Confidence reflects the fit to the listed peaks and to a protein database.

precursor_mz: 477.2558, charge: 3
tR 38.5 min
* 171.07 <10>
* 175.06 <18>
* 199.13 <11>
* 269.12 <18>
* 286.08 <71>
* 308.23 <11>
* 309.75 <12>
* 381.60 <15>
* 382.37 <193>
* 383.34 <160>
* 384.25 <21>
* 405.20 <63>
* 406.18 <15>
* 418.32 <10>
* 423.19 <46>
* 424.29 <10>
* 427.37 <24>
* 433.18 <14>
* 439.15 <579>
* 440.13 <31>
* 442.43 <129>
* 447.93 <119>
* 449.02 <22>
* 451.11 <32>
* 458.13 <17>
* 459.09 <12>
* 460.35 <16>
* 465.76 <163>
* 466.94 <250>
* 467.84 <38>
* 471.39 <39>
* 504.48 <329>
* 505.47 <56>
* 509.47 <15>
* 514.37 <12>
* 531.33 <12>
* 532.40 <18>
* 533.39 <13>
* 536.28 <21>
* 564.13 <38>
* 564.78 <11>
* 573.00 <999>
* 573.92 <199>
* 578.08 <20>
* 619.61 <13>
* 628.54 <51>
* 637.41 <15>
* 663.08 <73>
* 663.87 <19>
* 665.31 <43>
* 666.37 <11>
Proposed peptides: {"DK[+42.0106]HLEFSSLRR": "very likely"}
Modified residues: acetylation on K2; Mass error: -1.3 ppm; Explained intensity: 63%; Backbone bonds with an ion: 6 of 10; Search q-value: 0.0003; Protein: Histone acetyltransferase p300 (EP300, Q09472); Position in protein: 1636-1646; Order not shown by the fragments: F6-R10
Ions assigned:
* 171.07 <10> (?)
* 175.06 <18> (?)
* 199.13 <11> (?)
* 269.12 <18> (?)
* 286.08 <71> (b2)
* 308.23 <11> (?)
* 309.75 <12> (?)
* 381.60 <15> (?)
* 382.37 <193> (y9^3)
* 383.34 <160> (?)
* 384.25 <21> (?)
* 405.20 <63> (b3-H2O)
* 406.18 <15> (b3-H2O+i)
* 418.32 <10> (?)
* 423.19 <46> (b3)
* 424.29 <10> (b3+i)
* 427.37 <24> (?)
* 433.18 <14> (?)
* 439.15 <579> (y10^3)
* 440.13 <31> (?)
* 442.43 <129> (?)
* 447.93 <119> (y7^2)
* 449.02 <22> (?)
* 451.11 <32> (?)
* 458.13 <17> (?)
* 459.09 <12> (?)
* 460.35 <16> (?)
* 465.76 <163> (?)
* 466.94 <250> (?)
* 467.84 <38> (?)
* 471.39 <39> (precursor-H2O^3)
* 504.48 <329> (y8^2)
* 505.47 <56> (?)
* 509.47 <15> (?)
* 514.37 <12> (?)
* 531.33 <12> (?)
* 532.40 <18> (?)
* 533.39 <13> (?)
* 536.28 <21> (b4)
* 564.13 <38> (?)
* 564.78 <11> (?)
* 573.00 <999> (y9^2)
* 573.92 <199> (?)
* 578.08 <20> (?)
* 619.61 <13> (?)
* 628.54 <51> (b10^2)
* 637.41 <15> (?)
* 663.08 <73> (?)
* 663.87 <19> (?)
* 665.31 <43> (b5)
* 666.37 <11> (b5+i)

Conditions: Enzyme: trypsin. The instrument in this experiment was LTQ Orbitrap Elite; ions were fragmented by CID. Low-resolution MS/MS; allow 0.5 m/z on fragment masses.